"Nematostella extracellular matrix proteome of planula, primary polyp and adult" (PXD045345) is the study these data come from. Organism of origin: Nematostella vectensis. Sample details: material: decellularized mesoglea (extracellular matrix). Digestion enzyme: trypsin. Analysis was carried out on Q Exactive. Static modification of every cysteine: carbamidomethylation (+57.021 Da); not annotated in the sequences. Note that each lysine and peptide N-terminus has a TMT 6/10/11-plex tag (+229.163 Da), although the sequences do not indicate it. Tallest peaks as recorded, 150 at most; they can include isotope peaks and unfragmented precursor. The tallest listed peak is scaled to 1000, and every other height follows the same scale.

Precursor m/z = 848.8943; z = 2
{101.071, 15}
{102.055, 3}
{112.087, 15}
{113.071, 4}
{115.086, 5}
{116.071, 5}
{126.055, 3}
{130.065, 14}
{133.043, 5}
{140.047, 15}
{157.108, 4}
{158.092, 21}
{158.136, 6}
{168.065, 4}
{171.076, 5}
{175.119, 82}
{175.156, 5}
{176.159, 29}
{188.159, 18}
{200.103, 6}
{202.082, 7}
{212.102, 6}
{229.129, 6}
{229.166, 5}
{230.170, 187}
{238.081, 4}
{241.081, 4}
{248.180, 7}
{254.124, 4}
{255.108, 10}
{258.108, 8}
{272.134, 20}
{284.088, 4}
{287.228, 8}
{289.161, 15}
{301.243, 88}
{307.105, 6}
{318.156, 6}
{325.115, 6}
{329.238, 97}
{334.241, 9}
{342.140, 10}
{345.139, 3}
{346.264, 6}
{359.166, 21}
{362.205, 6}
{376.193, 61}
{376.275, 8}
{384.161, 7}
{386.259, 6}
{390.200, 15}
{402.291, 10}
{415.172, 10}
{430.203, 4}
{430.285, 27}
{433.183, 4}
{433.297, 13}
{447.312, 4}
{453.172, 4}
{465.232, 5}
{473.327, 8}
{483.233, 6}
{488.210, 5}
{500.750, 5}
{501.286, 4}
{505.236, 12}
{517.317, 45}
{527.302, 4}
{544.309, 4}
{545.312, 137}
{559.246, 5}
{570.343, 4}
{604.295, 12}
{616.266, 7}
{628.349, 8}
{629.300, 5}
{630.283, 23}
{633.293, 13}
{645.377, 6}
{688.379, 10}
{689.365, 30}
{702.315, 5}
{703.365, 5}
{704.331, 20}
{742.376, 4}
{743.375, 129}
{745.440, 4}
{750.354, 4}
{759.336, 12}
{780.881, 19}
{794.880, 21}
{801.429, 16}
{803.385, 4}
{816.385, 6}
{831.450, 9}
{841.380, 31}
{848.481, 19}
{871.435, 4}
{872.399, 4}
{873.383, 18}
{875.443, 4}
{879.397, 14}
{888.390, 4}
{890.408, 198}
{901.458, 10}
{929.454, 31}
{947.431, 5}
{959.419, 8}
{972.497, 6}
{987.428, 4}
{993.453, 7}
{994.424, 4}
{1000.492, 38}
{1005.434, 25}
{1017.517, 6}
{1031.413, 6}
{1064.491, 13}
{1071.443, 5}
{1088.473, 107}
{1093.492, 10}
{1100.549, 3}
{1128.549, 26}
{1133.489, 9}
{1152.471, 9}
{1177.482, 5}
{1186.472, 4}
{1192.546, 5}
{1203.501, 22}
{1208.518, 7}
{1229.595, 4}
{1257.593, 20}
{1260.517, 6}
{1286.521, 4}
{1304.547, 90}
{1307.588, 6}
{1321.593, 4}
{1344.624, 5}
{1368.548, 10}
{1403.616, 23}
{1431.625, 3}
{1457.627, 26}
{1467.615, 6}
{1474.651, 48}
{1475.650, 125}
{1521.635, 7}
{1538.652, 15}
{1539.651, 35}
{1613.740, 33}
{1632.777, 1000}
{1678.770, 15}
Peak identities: 175.12: y1; 289.16: y2; 376.19: y3; 505.24: y4; 633.29: y5; 704.33: y6; 890.41: y7; 1005.43: y8; 1152.47: y9; 1368.55: y11; 329.24: b1; 430.29: b2; 545.31: b3; 993.45: b6; 1064.49: b7; 1192.55: b8; 1321.59: b9; 157.11: y1-H2O; 158.09: y1-NH3; 272.13: y2-NH3; 359.17: y3-NH3; 488.21: y4-NH3; 616.27: y5-NH3; 872.40: y7-H2O; 873.38: y7-NH3; 987.43: y8-H2O; 1088.47: y9-CH4SO; 1203.50: y10-CH4SO; 1304.55: y11-CH4SO; 527.30: b3-H2O; 628.35: b4-CH4SO; 743.38: b5-CH4SO; 929.45: b6-CH4SO; 1000.49: b7-CH4SO; 1128.55: b8-CH4SO; 1257.59: b9-CH4SO; 1344.62: b10-CH4SO; 301.24: a1; 402.29: a2; 517.32: a3; 345.14: int. QES; 101.07: immonium Q; 102.06: immonium E; 112.09: immonium R-NH3; 230.17: whole tag
Proposed peptide: VTDM(ox)DWAQESNR
Estimated confidence: confident
Alternative assignments: none in contention
Modifications: oxidation on M4; Elemental formula: C67[13C]4H110N19[15N]O26S; Calculated monoisotopic mass: 1695.7725 Da; Precursor mass error: +0.9 ppm; Explained intensity: 45%; Backbone bonds with an ion: 11 of 11; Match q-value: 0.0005; From protein: Actin-related protein 2/3 complex subunit (NEMVEDRAFT_v1g236117, A7SZA7); Species: Nematostella vectensis